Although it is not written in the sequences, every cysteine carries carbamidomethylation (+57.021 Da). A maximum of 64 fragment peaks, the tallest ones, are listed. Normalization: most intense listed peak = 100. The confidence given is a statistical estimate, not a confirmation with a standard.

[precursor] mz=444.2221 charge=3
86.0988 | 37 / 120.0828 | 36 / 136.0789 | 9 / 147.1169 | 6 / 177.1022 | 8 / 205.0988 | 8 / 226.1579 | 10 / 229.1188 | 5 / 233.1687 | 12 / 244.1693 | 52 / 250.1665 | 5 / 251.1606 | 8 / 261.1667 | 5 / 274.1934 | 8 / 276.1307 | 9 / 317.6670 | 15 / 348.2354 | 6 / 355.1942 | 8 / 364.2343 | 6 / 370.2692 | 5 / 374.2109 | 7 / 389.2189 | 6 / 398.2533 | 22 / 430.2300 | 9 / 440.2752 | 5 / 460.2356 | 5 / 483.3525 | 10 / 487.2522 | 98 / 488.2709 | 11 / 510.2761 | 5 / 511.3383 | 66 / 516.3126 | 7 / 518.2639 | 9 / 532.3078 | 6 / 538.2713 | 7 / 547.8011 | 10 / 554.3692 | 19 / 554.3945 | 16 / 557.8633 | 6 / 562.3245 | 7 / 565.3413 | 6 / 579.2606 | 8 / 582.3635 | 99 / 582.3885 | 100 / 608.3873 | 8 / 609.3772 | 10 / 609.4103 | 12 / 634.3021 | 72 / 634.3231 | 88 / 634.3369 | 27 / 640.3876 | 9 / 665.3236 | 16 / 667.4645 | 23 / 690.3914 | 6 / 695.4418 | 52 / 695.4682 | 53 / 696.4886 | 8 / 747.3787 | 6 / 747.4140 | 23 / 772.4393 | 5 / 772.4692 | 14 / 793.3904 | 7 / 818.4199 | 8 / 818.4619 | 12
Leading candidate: GFAYVQFEDVR, probability 90%
Modified residues: none
Chemical formula: C62H87N15O18
Precursor mass error: +6.8 ppm
Matched intensity: 10%
Backbone bonds with an ion: 7 of 10
Residues the ladder does not order: G1-F2, Y4-V5, V10-R11
Fragment ions:
ion	m/z
F immonium	120.0828
Y immonium	136.0789
a2	177.1022
b2	205.0988
y2	274.1934
b3	276.1307
y3	389.2189
a5	510.2761
y4	518.2639
b5	538.2713
y5	665.3236
y6	793.3904

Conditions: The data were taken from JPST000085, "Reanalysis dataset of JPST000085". Sample species: Homo sapiens. Sample conditions: strain: 585A1 induced pluripotent stem cell line; material: cells. The proteins underwent trypsin digestion. Run on TripleTOF 5600.